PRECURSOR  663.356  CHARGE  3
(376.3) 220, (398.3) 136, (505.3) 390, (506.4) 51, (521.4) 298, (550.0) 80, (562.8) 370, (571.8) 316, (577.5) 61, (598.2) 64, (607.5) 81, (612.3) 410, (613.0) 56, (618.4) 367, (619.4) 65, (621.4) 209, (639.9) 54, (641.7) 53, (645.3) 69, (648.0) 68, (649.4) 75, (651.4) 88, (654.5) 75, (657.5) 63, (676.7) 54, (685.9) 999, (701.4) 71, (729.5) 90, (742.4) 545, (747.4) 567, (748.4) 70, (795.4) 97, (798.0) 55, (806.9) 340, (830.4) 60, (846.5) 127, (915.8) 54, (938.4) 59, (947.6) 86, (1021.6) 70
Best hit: [TMT6plex]-EWLHMDTVELEK[TMT6plex]
Est. probability: 0.99
Mods: a TMT 6/10/11-plex tag on the N-terminus and a TMT 6/10/11-plex tag on K12
Formula: C84[13C]8H144N18[15N]2O26S
Theoretical neutral mass: 1987.0490 Da
Intensity explained: 82%
Bond coverage: 7 of 11
Protein match: RNA polymerase II-associated protein 1 (RPAP1, Q9BWH6)
Observed mass: 1987.046 Da
What each peak is:
ion	m/z
b9^2	685.9
y4	747.4
b10^2	742.4
b8-H2O^2	612.3
y2	505.3
b7-H2O^2	562.8
y3	618.4
b11^2	806.9
b7^2	571.8
b6^2	521.4
y1	376.3
b8^2	621.4
b4^2	398.3
y5	846.5
b4	795.4
y4-H2O	729.5
y6	947.6
y4 isotope	748.4
y3 isotope	619.4
b11-H2O^2	798.0
y2 isotope	506.4

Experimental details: The biological material was derived from Homo sapiens. Proteins were subjected to digestion with trypsin. Which instrument and fragmentation? Orbitrap Fusion Lumos and CID. MS2 resolution: low (0.5 m/z tolerance).